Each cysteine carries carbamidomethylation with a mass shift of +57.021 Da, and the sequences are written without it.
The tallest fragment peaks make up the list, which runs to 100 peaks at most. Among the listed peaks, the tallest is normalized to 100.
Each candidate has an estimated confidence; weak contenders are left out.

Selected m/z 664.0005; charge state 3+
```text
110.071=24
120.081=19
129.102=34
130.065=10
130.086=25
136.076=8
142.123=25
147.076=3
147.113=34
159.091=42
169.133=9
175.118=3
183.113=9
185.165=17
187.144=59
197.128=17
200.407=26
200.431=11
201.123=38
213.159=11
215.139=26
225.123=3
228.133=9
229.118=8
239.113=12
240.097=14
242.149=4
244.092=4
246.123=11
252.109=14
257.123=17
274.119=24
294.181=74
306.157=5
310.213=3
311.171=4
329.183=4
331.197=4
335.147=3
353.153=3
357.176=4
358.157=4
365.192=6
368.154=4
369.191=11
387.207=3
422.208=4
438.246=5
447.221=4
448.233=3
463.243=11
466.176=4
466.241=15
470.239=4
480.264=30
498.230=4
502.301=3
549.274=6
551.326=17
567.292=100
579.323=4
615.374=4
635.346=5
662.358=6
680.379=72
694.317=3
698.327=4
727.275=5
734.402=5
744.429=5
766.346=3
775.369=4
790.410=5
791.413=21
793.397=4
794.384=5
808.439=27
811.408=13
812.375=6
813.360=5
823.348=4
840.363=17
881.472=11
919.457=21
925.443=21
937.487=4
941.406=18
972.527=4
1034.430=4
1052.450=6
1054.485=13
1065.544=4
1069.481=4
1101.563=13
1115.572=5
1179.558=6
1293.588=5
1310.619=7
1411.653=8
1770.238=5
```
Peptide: ITLNHTMNEQQISWFK (99%)
Calculated monoisotopic mass: 1988.9778 Da
Share of listed intensity explained: 72%
Backbone bonds with an ion: 12 of 15
Source protein: Aconitate hydratase, mitochondrial (408446, A0A7M7R2P2)
Species: Apis mellifera
Measured neutral mass: 1988.980 Da
Stretches of unproven order: I1-T2, L3-H5
Fragment assignments:
- 147.113: y1
- 294.181: y2
- 480.264: y3
- 567.292: y4
- 808.439: y6
- 1065.544: y8
- 1179.558: y9
- 1411.653: y11
- 215.139: b2
- 579.323: b5
- 680.379: b6
- 811.408: b7
- 925.443: b8
- 1054.485: b9
- 1310.619: b11
- 129.102: y1-H2O
- 130.086: y1-NH3
- 463.243: y3-NH3
- 549.274: y4-H2O
- 790.410: y6-H2O
- 791.413: y6-NH3
- 919.457: y7-NH3
- 766.346: y12-NH3^2+
- 197.128: b2-H2O
- 310.213: b3-H2O
- 662.358: b6-H2O
- 793.397: b7-H2O
- 794.384: b7-NH3
- 1293.588: b11-NH3
- 187.144: a2
- 551.326: a5
- 183.113: internal-IS-H2O
- 201.123: internal-IS
- 228.133: internal-LN
- 239.113: internal-HT
- 242.149: internal-QI
- 244.092: internal-NE
- 246.123: internal-SW-CO
- 252.109: internal-NH
- 257.123: internal-QQ
- 274.119: internal-SW
- 311.171: internal-TLN-H2O
- 329.183: internal-TLN
- 365.192: internal-LNH
- 466.241: internal-TLNH
- 110.071: Imm-H
- 120.081: Imm-F
- 159.091: Imm-W

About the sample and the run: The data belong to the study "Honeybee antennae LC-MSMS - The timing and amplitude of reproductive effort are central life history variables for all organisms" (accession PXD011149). Origin (species): Apis mellifera. The study asks why honey bees selected for royal jelly production raise far more queens, focusing on sensory differences in nurse bees. Antennal proteomes of nurse bees from unselected Italian bees and royal jelly bees (3 colonies each) were compared by label-free quantification. Protein digestion was performed with trypsin. Acquired on Q Exactive.